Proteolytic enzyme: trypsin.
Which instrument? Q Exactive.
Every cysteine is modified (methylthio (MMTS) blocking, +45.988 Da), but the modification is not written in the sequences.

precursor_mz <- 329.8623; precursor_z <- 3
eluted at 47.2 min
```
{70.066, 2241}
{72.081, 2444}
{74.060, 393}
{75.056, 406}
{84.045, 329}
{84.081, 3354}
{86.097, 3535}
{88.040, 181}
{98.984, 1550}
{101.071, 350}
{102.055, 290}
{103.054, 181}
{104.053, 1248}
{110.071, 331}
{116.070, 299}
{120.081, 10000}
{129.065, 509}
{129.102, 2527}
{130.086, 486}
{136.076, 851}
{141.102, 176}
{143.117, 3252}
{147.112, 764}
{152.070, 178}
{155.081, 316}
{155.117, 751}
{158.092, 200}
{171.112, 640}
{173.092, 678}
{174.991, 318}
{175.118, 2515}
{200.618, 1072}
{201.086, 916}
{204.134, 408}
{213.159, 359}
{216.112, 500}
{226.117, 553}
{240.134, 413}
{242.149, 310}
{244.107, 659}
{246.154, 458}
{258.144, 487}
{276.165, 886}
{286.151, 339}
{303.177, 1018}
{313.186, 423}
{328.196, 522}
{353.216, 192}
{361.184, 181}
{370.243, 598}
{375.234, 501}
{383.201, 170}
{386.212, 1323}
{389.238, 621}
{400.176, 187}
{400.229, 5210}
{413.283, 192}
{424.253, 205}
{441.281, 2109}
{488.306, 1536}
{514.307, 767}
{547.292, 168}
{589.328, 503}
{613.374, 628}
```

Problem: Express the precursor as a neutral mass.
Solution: Result 986.565 Da; calc: (m/z − 1.00728) × 3.

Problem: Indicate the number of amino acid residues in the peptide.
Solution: 8 residues.

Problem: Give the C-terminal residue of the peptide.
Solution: Arginine (R)

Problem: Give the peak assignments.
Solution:
* 175.118 = y1 +R
* 303.177 = y2 +Q
* 400.229 = y3 +P
* 200.618 = y3(2+)
* 547.292 = y4 +F
* 370.243 = b3 +KQI
* 441.281 = b4 +A
* 158.092 = y1-NH3
* 286.151 = y2-NH3
* 383.201 = y3-NH3
* 240.134 = b2-NH3
* 120.081 = b2-H2O(2+)
* 353.216 = b3-NH3
* 424.253 = b4-NH3
* 413.283 = a4
* 226.117 = internal-PQ
* 242.149 = internal-QI
* 313.186 = internal-QIA
* 70.066 = imm(P)
* 84.045 = imm(Q-NH3)
* 84.081 = imm(K-NH3)
* 86.097 = imm(L/I)
* 101.071 = imm(Q)

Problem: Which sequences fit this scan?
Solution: KQIAFPQR
Confidence: 99%
Other candidates: -

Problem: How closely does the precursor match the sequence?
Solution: The computed m/z is 329.8627; the error is therefore -1.1 ppm.

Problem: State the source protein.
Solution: Large ribosomal subunit protein uL29A (RPL35A, P0CX84), residues 107 to 114.

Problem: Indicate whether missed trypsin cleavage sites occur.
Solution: No cut occurred after K1, so the count is 1.

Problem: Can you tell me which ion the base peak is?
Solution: At m/z 120.081: b2-H2O(2+), corresponding to the first 2 residues (KQ), charge 2+ after loss of water.